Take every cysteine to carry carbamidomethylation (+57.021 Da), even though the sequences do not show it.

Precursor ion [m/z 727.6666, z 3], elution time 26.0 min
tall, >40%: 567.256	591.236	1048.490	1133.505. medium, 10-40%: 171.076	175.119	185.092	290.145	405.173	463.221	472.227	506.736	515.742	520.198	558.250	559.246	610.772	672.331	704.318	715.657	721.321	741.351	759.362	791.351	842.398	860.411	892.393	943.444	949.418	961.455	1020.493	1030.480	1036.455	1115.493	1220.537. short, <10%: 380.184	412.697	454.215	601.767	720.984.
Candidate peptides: {"ERGSELSTTSPSGTSLADDDR": "very high, 99%"}
Mods: none
Monoisotopic mass: 2179.9829 Da
Bonds covered: 16 of 20
Measured neutral mass: 2179.978 Da
Residues whose order the peaks leave open: E1-E5
Peak assignments: 175.12 is y1 | 185.09 is int. SP | 290.15 is y2 | 380.18 is b7^2 | 405.17 is y3 | 472.23 is b9-H2O^2 | 515.74 is b10-H2O^2 | 520.20 is y4 | 558.25 is y11-H2O^2 | 559.25 is b5 | 567.26 is y11^2 | 591.24 is y5 | 601.77 is y12-H2O^2 | 610.77 is y12^2 | 672.33 is b6 | 704.32 is y6 | 741.35 is b7-H2O | 759.36 is b7 | 791.35 is y7 | 842.40 is b8-H2O | 860.41 is b8 | 892.39 is y8 | 943.44 is b9-H2O | 949.42 is y9 | 961.46 is b9 | 1020.49 is a10 | 1030.48 is b10-H2O | 1036.46 is y10 | 1048.49 is b10 | 1115.49 is y11-H2O | 1133.51 is y11 | 1220.54 is y12

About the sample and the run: Recorded for this sample: run type: standard. Precursors were fragmented using HCD. These are synthetic peptides, not a digest.